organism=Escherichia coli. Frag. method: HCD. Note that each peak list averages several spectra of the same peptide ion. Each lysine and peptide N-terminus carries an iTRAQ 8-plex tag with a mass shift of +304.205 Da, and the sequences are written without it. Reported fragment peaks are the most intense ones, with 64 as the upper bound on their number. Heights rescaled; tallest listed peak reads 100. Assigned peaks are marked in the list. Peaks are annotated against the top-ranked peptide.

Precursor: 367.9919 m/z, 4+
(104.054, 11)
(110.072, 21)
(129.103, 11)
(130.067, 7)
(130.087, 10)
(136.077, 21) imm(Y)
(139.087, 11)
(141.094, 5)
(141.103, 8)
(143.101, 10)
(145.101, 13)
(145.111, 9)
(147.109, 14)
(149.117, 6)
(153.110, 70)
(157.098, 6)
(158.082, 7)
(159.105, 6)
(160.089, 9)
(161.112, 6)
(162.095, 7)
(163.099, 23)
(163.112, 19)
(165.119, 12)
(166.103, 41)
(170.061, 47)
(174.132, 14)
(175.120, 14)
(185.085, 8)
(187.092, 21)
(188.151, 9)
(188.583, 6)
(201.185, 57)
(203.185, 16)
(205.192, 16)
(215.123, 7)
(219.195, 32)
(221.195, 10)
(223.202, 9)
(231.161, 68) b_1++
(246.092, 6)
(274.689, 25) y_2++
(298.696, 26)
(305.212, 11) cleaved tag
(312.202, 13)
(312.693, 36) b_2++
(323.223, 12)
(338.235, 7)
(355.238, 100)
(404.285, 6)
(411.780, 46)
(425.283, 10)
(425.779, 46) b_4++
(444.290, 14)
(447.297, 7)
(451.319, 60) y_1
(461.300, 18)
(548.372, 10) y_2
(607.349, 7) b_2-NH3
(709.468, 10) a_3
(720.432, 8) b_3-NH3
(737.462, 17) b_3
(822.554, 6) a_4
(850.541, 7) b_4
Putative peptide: RYILAPK
Confidence: 0.99
PTMs: only the fixed ones
Formula: C55[13C]14H117N17[15N]2O15
Explained intensity: 28%
Protein: Large ribosomal subunit protein uL2 (rplB, P60422)
Stretches of unproven order: none